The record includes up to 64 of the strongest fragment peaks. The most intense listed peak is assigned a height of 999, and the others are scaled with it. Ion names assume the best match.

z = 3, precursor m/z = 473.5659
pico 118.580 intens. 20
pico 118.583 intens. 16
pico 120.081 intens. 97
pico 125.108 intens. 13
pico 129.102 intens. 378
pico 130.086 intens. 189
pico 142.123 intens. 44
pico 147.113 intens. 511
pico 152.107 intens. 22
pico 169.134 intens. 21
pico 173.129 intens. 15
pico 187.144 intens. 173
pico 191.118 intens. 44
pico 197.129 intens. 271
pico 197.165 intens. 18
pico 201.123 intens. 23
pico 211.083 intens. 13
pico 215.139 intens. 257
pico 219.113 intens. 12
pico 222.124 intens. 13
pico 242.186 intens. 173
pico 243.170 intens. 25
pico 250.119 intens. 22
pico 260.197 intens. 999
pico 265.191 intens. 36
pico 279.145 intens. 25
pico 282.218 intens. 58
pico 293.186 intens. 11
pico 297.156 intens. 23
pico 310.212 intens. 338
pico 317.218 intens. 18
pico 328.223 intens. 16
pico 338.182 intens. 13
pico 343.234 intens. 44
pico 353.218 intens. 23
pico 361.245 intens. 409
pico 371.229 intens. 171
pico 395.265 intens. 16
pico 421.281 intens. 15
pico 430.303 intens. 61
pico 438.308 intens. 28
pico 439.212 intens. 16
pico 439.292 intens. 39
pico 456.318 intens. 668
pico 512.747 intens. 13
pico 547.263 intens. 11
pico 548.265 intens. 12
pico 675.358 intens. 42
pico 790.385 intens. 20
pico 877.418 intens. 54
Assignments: none made
Best hit: not identified
Measured neutral mass: 1417.676 Da

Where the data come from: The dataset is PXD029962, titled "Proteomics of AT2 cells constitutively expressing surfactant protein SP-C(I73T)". The sample material stems from Mus musculus. Protease for the digest: trypsin. Mass spectrometer Q Exactive HF, fragmentation HCD.